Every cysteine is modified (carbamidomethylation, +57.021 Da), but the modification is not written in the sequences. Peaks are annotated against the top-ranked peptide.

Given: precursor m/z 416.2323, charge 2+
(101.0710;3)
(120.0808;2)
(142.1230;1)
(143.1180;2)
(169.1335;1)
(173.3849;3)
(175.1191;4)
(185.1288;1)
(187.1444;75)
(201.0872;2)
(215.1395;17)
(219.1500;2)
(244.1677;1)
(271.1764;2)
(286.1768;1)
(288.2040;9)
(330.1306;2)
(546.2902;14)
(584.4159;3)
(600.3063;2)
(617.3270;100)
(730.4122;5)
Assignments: y1 +R at 175.1191, y2 +L at 288.2040, y4 +EE at 546.2902, y5 +A at 617.3270, y6 +L at 730.4122, b2 +TL at 215.1395, b3 +A at 286.1768, y2-NH3 at 271.1764, y5-NH3 at 600.3063, a2 at 187.1444, internal LA at 185.1288, internal AE at 201.0872, internal AEE at 330.1306
First choice: TLAEELR 99%
Formula: C35H62N10O13; Share of listed intensity explained: 93%; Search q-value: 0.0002; Protein: Dihydroxy-acid dehydratase (ilvD, A0A0D8FWM1); Location: 352-358; Taxon: Ferrimicrobium acidiphilum; Residues whose order the peaks leave open: none

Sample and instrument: The analysed material came from Ferrimicrobium acidiphilum DSM 19497. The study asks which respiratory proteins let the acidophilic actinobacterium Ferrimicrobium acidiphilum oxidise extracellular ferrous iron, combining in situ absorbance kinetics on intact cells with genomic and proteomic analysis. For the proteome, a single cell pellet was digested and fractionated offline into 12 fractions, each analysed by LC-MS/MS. The digesting enzyme was trypsin. Instrument: Orbitrap Fusion (fragmentation by HCD).